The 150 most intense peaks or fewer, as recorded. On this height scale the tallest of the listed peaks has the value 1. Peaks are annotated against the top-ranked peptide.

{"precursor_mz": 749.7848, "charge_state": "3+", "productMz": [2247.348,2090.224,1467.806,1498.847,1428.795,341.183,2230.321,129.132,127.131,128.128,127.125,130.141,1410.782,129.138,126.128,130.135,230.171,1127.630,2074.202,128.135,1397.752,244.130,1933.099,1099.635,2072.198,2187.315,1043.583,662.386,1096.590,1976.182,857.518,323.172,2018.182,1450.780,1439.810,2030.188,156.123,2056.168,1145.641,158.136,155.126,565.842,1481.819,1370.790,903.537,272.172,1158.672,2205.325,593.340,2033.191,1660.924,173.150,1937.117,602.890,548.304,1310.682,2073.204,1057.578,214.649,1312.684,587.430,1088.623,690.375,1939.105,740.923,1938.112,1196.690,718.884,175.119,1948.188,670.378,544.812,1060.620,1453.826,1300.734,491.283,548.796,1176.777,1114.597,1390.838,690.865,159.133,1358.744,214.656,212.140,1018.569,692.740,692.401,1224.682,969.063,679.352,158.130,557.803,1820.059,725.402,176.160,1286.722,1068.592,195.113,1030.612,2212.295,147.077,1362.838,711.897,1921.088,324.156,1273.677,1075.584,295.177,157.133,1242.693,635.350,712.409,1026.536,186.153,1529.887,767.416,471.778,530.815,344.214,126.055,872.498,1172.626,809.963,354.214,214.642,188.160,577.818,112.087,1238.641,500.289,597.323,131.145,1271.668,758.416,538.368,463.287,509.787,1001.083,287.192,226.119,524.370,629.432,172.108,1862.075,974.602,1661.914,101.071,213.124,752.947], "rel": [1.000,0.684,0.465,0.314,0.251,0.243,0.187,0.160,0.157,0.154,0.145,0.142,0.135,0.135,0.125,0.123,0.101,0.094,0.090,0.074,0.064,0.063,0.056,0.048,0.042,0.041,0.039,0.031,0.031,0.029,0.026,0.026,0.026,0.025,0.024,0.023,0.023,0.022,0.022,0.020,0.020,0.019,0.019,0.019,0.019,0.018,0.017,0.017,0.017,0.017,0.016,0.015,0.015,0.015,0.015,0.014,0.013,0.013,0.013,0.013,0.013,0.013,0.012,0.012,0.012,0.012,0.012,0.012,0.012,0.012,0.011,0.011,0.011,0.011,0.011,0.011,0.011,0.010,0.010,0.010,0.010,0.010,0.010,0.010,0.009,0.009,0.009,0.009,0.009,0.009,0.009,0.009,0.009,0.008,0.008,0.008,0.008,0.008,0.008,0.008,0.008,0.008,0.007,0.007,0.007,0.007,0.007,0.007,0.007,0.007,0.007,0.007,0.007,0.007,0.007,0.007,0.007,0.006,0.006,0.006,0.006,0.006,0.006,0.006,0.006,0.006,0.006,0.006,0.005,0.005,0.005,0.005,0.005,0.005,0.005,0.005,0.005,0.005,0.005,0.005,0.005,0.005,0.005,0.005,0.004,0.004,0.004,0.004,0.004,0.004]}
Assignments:
y1: 175.119
y2: 272.172
y3: 629.432
y5: 857.518
y7: 1043.583
y8: 1172.626
y9: 1529.887
y10: 1660.924
b1: 587.430
b3++: 538.368
b4++: 602.890
b6: 1390.838
b7++: 752.947
b8++: 809.963
b9: 1976.182
a6: 1362.838
a9: 1948.188
parent: 2247.348
immonium R-NH3: 112.087
intact tag: 230.171
tag reporter: 126.128
tag reporter: 127.125
tag reporter: 127.131
tag reporter: 128.128
tag reporter: 128.135
tag reporter: 129.132
tag reporter: 129.138
tag reporter: 130.135
tag reporter: 130.141
tag reporter: 131.145
y10 13C: 1661.914
Interpretation: (tmt)-K(tmt)MK(tmt)EGENNK(tmt)PR [probable, 90%]
Modifications: a TMT 6/10/11-plex tag on the N-terminus, a TMT 6/10/11-plex tag on K1, a TMT 6/10/11-plex tag on K3 and a TMT 6/10/11-plex tag on K9 | Elemental formula: C86[13C]16H175N23[15N]4O26S | Calculated monoisotopic mass: 2246.3340 Da | Precursor error: -0.7 ppm | Cleavages seen: 9 of 10 | Neutral mass: 2246.333 Da | Order not shown by the fragments: G5-E6

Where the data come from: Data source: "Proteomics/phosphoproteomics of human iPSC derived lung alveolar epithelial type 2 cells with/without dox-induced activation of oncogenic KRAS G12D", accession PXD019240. Sample: Homo sapiens. Recorded for this sample: strain: iPSC line with NKX2-1 GFP and SFTPC tdTomato reporters; material: iPSC-derived alveolar epithelial type 2 cells; genotype: doxycycline-inducible KRAS G12D in AAVS1; extract: whole proteome; tmt mix: doxycycline vs vehicle. Digestion enzyme: trypsin. Which instrument? Q Exactive HF-X. Fragment m/z values are singly charged equivalents where a charge could be assigned, and as recorded otherwise.